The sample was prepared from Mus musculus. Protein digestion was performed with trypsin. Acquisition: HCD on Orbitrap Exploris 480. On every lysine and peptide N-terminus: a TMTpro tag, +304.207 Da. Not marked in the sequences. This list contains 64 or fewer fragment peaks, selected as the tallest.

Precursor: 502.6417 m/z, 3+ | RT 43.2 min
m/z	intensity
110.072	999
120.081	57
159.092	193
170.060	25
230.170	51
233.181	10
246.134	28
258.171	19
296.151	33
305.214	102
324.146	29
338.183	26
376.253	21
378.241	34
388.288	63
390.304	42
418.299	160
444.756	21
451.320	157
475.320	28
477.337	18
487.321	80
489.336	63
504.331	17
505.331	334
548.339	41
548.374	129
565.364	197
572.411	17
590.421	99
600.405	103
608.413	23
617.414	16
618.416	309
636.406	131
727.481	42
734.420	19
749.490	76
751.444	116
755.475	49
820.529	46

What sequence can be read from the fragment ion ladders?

The precursor's neutral mass is 1504.903 Da, given m/z 502.6417 and charge 3+.

From the C-terminus, the y series, with water plus one proton (19.018) as its origin:
y1 451.320: +432.302 = K(+304.21)
y2 565.364: +114.044 = N
y3 751.444: +186.080 = W
Whole peptide (MH+) minus the last y ion: 754.47 = a stretch of undetermined residues

b ions, from the N-terminus, starting at a proton (1.007):
b1 418.299: +417.292 = L/I with the terminal +304.21
b2 505.331: +87.032 = S
b3 618.416: +113.085 = L/I
b4 755.475: +137.059 = H
Going from the last b ion to the whole peptide (MH+ minus water): 732.42 = a stretch of undetermined residues

Matched to ISLHWNK, 1504.901 Da calc. The ladders do not distinguish L from I.

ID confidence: very high, 99%
Ions assigned:
ion	m/z
y1 +K	451.320
y2 +N	565.364
y3 +W	751.444
y4++ +H	444.756
b1 +I	418.299
b2 +S	505.331
b3 +L	618.416
b4 +H	755.475
b4++	378.241
y2-NH3	548.339
y3-NH3	734.420
b2-H2O	487.321
b3-H2O	600.405
a1	390.304
a2	477.337
a3	590.421
a4	727.481
int HW-CO	296.151
int HW	324.146
int SLH	338.183
imm H	110.072
imm W	159.092
whole tag	305.214